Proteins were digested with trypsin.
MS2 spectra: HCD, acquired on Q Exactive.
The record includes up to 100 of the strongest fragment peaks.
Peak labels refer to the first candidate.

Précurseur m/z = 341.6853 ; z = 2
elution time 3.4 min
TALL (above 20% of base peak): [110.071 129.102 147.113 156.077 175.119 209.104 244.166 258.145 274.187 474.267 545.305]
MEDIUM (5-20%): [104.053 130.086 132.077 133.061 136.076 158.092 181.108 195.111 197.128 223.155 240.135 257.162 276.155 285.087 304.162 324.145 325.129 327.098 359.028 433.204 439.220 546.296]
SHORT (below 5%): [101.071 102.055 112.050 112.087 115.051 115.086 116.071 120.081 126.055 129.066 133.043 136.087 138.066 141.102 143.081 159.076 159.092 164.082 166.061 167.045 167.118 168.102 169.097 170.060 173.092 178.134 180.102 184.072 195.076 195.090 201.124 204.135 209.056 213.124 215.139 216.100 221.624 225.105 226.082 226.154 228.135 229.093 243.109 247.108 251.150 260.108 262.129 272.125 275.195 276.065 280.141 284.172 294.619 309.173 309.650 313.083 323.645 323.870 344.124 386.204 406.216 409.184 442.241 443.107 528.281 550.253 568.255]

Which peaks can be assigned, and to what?
m/z 147.113: y1 +K
m/z 204.135: y2 +G
m/z 474.267: y6
m/z 545.305: y7 +A
m/z 209.104: b2 +HA
m/z 280.141: b3 +A
m/z 129.102: y1-H2O
m/z 130.086: y1-NH3
m/z 386.204: y5-NH3
m/z 528.281: y7-NH3
m/z 262.129: b3-H2O
m/z 181.108: a2
m/z 110.071: imm. H

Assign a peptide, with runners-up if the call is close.
HAAAAGGK (confidence 0.90)

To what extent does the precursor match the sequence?
A theoretical m/z of 341.6852 puts the error at +0.3 ppm.

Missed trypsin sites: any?
Count: 0.